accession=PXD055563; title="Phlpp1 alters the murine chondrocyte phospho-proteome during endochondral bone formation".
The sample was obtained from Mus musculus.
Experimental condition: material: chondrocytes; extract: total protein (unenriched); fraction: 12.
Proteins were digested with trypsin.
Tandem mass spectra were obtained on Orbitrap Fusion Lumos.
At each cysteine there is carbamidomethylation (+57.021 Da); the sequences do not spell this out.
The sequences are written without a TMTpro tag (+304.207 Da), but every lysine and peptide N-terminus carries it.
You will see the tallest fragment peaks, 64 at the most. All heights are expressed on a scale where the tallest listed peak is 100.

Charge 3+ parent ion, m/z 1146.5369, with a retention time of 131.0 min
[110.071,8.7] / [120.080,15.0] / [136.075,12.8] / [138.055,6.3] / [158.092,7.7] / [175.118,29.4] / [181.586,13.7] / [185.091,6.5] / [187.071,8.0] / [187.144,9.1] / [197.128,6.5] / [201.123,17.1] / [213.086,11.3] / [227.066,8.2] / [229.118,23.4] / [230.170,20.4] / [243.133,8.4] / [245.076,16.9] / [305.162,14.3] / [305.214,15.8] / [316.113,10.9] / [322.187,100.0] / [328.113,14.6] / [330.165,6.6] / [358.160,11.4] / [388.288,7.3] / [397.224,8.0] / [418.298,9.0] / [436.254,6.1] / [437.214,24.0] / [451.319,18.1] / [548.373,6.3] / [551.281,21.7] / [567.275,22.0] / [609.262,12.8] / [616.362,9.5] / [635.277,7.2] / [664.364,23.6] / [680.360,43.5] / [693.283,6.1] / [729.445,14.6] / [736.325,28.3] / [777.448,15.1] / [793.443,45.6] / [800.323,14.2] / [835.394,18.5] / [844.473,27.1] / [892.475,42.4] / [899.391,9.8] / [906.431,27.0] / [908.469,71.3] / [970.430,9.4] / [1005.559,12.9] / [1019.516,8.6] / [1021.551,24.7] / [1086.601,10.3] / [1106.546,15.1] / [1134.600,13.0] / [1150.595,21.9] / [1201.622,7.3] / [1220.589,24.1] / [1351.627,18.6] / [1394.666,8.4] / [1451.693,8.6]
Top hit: M[+15.9949]DLIDLEDETIDAEVMNSLAVTM[+15.9949]DDFR
Confidence: 0.80
Other contenders: MDLIDLEDETIDAEVM[+15.9949]NSLAVTM[+15.9949]DDFR, 0.20
Protein match: Transitional endoplasmic reticulum ATPase (Vcp, Q01853) | Protein positions: 427-453 | Species: Mus musculus | Observed mass: 3436.589 Da
What each peak is for the first candidate:
- Imm-F, 120.080
- y1-17, 158.092
- y1, 175.118
- internal DA, 187.071
- internal SL, 201.123
- internal ED-18, 227.066
- internal DL, 229.118
- internal LE, 243.133
- internal ED, 245.076
- y2-17, 305.162
- cleaved tag, 305.214
- internal DAE, 316.113
- y2, 322.187
- internal TID, 330.165
- internal DLE, 358.160
- y3, 437.214
- b2, 567.275
- b3-64, 616.362
- y5-64, 635.277
- b3, 680.360
- b4-64, 729.445
- y6-64, 736.325
- b4, 793.443
- y6, 800.323
- y7-64, 835.394
- b5-64, 844.473
- y7, 899.391
- y8-64, 906.431
- b5, 908.469
- y8, 970.430
- y9-64, 1019.516
- b6, 1021.551
- b7-64, 1086.601
- y10-64, 1106.546
- b7, 1150.595
- b8-64, 1201.622
- y11-64, 1220.589
- y12-64, 1351.627
- b9, 1394.666